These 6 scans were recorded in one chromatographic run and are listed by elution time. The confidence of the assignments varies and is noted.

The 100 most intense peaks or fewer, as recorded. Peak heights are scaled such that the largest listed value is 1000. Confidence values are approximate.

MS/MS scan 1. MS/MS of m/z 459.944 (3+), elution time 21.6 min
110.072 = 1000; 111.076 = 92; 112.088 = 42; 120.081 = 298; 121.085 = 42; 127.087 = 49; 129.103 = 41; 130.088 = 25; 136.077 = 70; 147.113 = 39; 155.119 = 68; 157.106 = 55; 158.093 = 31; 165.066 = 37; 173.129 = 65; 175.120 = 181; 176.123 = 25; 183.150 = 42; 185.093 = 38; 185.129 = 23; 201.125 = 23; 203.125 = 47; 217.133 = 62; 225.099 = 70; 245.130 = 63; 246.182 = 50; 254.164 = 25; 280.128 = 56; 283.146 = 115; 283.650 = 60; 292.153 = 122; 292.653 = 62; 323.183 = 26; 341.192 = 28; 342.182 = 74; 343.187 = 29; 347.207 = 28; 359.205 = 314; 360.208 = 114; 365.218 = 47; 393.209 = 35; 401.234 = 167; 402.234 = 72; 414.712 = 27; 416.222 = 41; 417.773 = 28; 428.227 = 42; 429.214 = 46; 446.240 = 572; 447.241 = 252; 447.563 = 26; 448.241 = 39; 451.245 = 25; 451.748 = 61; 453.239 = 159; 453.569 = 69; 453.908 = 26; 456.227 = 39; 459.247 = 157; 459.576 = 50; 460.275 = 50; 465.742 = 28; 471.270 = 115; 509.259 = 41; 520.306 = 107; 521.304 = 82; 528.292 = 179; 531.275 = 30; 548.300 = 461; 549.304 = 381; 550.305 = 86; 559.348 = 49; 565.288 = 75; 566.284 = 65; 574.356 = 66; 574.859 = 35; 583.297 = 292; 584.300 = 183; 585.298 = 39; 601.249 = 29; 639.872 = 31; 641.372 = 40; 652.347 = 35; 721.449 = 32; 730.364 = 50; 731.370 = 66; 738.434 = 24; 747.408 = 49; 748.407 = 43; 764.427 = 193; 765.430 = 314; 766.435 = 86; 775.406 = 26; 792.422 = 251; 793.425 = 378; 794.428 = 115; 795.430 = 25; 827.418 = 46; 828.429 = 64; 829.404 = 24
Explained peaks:
175.120  y1
721.449  y6
417.773  y7++
574.356  y10++
639.872  y11++
158.093  y1-NH3
793.425  b8-H2O
465.742  b9-H2O++
203.125  a2
110.072  H immonium
112.088  R-NH3 immonium
111.076  H immonium iso1
176.123  y1 iso1
574.859  y10++ iso1
794.428  b8-H2O iso1
795.430  b8-H2O iso2
ID: VMALELGPHK(me)IR
Confidence: 45%
Observed mass: 1376.810 Da

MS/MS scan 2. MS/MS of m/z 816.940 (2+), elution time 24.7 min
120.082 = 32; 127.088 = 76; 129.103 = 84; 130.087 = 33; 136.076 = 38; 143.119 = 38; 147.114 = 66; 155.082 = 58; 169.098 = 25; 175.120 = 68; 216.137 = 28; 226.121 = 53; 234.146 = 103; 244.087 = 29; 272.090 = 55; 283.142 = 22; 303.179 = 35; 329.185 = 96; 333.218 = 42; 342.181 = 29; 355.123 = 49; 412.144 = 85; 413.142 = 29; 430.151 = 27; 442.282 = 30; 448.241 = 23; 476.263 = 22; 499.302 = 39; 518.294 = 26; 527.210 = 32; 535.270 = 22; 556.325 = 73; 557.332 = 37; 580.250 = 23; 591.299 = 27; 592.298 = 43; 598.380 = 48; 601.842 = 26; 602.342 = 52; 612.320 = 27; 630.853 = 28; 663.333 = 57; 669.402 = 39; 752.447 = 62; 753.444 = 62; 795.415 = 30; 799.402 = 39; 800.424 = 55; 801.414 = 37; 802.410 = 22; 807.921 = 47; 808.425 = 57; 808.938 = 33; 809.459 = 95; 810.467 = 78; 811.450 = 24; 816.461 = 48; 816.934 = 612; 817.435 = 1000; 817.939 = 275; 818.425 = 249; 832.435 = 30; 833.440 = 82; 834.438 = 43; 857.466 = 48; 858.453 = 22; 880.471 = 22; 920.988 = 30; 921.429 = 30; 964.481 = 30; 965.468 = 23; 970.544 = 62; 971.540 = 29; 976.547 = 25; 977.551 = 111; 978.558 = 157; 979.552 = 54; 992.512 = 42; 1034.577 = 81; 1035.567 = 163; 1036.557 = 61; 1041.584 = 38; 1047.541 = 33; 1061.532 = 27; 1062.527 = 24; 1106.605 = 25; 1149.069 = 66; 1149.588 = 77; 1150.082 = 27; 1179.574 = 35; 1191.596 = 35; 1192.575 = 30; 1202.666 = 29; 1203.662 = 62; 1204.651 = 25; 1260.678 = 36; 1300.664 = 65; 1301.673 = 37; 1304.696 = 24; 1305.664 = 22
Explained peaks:
147.114  y1
234.146  y2
333.218  y3
448.241  y4
535.270  y5
592.298  y6
663.333  y7
833.440  y9
964.481  y10
1191.596  y13
1304.696  y14
329.185  b3
669.402  b7
800.424  b8
857.466  b9
970.544  b10
1041.584  b11
1300.664  b14
129.103  y1-H2O
130.087  y1-NH3
216.137  y2-H2O
807.921  prec-H2O++
808.425  prec-NH3++
816.934  prec++
817.435  prec++ iso1
817.939  prec++ iso2
834.438  y9 iso1
971.540  b10 iso1
1301.673  b14 iso1
ID: K(me)ADIGVAMGIAGSDVSK
Confidence: 80%
Alternatives: KAD(me)IGVAMGIAGSDVSK (confidence 5%)
Observed mass: 1631.865 Da

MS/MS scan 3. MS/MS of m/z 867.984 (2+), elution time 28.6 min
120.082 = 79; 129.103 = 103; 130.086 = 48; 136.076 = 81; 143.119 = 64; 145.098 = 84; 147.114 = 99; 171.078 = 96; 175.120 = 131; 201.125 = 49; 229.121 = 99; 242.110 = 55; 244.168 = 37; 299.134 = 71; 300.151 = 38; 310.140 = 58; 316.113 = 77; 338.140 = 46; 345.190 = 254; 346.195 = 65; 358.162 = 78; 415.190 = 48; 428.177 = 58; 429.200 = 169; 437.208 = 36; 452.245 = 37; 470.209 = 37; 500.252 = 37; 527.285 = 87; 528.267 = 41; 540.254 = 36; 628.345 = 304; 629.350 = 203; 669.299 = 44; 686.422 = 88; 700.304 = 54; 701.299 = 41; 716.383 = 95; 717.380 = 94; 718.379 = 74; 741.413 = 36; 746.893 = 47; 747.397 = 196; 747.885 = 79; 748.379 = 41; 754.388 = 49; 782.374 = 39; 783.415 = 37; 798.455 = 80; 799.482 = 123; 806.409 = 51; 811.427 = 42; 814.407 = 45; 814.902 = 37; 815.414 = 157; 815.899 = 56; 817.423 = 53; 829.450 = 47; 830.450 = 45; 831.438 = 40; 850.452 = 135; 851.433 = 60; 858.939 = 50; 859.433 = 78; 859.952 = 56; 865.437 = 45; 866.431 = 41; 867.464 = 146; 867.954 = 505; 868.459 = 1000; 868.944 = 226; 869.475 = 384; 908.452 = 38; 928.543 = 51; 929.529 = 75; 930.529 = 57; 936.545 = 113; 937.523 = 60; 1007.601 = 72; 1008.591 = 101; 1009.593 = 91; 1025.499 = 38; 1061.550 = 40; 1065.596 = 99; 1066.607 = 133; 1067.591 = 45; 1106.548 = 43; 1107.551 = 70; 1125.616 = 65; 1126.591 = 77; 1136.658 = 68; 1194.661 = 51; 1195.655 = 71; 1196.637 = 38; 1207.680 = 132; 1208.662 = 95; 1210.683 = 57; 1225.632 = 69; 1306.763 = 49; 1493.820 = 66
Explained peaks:
147.114  y1
686.422  y6
1007.601  y9
1136.658  y10
1207.680  y11
1306.763  y12
811.427  y15++
229.121  b2
358.162  b3
429.200  b4
528.267  b5
1106.548  b11
129.103  y1-H2O
130.086  y1-NH3
201.125  a2
ID: LDEAVAEAHLGK(fo)LNVK
Confidence: 70%
Observed mass: 1733.953 Da

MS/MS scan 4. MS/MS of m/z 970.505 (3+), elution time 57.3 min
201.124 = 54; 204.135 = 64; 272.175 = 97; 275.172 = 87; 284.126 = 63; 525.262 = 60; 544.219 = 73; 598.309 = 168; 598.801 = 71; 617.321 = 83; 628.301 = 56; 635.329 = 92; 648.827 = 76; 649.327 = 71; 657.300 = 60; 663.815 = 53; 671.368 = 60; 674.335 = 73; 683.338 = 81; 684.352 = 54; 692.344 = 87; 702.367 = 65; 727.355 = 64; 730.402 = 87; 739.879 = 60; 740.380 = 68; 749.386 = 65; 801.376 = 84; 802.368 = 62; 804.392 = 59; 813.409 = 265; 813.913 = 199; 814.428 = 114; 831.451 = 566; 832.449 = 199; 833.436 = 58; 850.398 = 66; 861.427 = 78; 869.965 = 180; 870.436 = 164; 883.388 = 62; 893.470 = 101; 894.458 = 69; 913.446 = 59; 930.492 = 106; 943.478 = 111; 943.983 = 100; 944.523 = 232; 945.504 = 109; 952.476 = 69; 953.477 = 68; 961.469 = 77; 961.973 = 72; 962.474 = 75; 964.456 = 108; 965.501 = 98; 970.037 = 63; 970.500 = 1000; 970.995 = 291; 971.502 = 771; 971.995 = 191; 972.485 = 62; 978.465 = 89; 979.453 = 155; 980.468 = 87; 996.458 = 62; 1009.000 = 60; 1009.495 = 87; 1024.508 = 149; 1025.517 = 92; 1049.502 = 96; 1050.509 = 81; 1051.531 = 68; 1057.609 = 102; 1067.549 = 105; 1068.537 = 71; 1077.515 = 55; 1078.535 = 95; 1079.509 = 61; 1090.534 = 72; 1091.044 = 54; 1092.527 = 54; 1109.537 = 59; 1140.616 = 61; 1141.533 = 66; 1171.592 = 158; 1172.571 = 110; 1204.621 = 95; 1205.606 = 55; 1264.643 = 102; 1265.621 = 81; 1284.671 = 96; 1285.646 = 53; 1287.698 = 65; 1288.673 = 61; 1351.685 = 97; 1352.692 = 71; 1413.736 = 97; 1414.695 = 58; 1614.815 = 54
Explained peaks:
204.135  y2
275.172  y3
617.321  y6
730.402  y7
893.470  y8
1024.508  y9
1171.592  y10
1284.671  y11
1413.736  y12
201.124  b2
671.368  b6
930.492  b9
1067.549  b10
598.309  b11++
648.827  b12++
692.344  b13++
813.409  b15++
869.965  b16++
943.478  b17++
1009.000  b18++
1090.534  b19++
913.446  b9-NH3
525.262  b10-H2O++
683.338  b13-H2O++
739.879  b14-H2O++
740.380  b14-NH3++
804.392  b15-H2O++
861.427  b16-NH3++
970.500  prec+++
649.327  b12++ iso1
813.913  b15++ iso1
943.983  b17++ iso1
1009.495  b18++ iso1
1025.517  y9 iso1
1091.044  b19++ iso1
ID: VTNVK(me)DGTTHQTSLELFMYLNEVAGK
Confidence: 65%
Alternatives: VTNVKD(me)GTTHQTSLELFMYLNEVAGK (confidence 20%)
Protein: Argininosuccinate synthase (ASS1, P00966) | Observed mass: 2908.493 Da

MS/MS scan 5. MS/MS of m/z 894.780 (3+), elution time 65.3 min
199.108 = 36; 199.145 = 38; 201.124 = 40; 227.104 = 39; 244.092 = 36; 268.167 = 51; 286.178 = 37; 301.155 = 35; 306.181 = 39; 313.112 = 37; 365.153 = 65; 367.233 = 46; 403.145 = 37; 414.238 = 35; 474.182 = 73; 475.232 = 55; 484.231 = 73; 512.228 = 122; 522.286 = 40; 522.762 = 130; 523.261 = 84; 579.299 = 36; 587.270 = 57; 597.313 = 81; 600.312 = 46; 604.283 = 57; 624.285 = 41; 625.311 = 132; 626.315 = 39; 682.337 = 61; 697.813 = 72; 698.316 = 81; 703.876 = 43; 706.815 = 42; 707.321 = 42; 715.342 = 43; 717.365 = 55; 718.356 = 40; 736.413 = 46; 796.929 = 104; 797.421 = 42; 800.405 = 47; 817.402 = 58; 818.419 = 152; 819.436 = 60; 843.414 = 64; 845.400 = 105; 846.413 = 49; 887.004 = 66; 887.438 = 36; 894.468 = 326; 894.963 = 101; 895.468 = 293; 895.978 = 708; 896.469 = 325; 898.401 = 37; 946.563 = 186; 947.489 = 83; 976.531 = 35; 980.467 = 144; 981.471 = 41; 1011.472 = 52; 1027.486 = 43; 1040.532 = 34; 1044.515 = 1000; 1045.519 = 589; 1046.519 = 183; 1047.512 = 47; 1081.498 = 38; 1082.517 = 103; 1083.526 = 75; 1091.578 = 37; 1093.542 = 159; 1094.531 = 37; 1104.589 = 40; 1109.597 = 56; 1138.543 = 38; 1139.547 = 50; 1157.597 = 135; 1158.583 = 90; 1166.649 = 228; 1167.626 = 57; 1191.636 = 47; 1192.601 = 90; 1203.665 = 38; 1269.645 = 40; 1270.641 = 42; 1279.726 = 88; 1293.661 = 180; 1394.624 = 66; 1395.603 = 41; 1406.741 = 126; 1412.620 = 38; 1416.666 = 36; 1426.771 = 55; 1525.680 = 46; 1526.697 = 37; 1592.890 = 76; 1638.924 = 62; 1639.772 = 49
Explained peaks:
475.232  y3
604.283  y4
717.365  y5
818.419  y6
1044.515  y8
522.762  y8++
1157.597  y9
579.299  y9++
1094.531  y19++
898.401  b7
1011.472  b8
1082.517  b9
1139.547  b10
1412.620  b13
706.815  b13++
1525.680  b14
587.270  y4-NH3
800.405  y6-H2O
1027.486  y8-NH3
1394.624  b13-H2O
1395.603  b13-NH3
697.813  b13-H2O++
698.316  b13-NH3++
244.092  internal-GGE
523.261  y8++ iso1
707.321  b13++ iso1
1045.519  y8 iso1
1046.519  y8 iso2
1083.526  b9 iso1
ID: FPHLQN(deam)C(cam)LAGGESLLPETLENWR
Confidence: 85%
Alternatives: FPHLQ(deam)NC(cam)LAGGESLLPETLENWR (confidence 10%)
Mods: deamidation on N6 and carbamidomethylation on C7 | Protein: Acyl-coenzyme A synthetase ACSM2B, mitochondrial (ACSM2B, Q68CK6) | Observed mass: 2681.318 Da

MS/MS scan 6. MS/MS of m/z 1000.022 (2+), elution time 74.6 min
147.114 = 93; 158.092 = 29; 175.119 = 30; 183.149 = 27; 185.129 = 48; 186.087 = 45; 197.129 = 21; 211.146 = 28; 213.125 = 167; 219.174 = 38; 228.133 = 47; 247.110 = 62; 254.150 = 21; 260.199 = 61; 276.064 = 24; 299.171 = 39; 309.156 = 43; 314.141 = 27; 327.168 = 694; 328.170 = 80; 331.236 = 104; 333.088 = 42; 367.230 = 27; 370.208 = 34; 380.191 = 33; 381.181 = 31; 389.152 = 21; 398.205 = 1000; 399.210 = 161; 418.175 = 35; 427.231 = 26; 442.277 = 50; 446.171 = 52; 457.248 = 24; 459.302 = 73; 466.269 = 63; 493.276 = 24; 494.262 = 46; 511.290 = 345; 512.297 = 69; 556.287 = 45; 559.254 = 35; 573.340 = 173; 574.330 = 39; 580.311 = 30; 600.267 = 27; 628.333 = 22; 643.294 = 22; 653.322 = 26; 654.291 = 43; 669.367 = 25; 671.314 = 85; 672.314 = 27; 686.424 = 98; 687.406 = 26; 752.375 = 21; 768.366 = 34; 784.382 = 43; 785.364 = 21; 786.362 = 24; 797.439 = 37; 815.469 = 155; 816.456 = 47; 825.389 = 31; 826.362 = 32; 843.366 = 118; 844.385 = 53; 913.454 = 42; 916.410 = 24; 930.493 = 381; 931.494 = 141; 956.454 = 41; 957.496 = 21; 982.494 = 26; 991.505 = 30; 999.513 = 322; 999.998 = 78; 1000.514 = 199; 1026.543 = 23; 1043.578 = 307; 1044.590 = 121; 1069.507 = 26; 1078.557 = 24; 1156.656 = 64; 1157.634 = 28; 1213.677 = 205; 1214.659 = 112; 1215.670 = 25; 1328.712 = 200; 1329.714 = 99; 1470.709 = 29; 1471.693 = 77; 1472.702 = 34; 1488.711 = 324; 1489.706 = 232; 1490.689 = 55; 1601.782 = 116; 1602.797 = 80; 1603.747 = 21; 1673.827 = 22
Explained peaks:
147.114  y1
260.199  y2
331.236  y3
573.340  y5
686.424  y6
815.469  y7
930.493  y8
1043.578  y9
1156.656  y10
1213.677  y11
1328.712  y12
213.125  b2
327.168  b3
398.205  b4
511.290  b5
671.314  b6
843.366  b8
956.454  b9
1026.543  y9-NH3
309.156  b3-H2O
380.191  b4-H2O
381.181  b4-NH3
493.276  b5-H2O
494.262  b5-NH3
654.291  b6-NH3
185.129  a2
299.171  a3
370.208  a4
991.505  prec-NH3++
158.092  internal-NA-CO
186.087  internal-NA
228.133  internal-LN
276.064  internal-C(cam)D
333.088  internal-C(cam)DG
389.152  internal-LC(cam)D
427.231  internal-LNQA
446.171  internal-LC(cam)DG
328.170  b3 iso1
399.210  b4 iso1
512.297  b5 iso1
672.314  b6 iso1
931.494  y8 iso1
1044.590  y9 iso1
1329.714  y12 iso1
ID: (fo)-ALNALC(cam)DGLIDELNQALK
Confidence: 80%
Observed mass: 1998.029 Da

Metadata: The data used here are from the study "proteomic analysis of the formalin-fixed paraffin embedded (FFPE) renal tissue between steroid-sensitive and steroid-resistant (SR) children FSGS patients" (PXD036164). Species of origin: Homo sapiens. The sample: material: kidney biopsy, formalin-fixed paraffin-embedded; clinical group: focal segmental glomerulosclerosis (children). The protein sample was treated with trypsin for digestion. Measured on Q Exactive HF (HCD).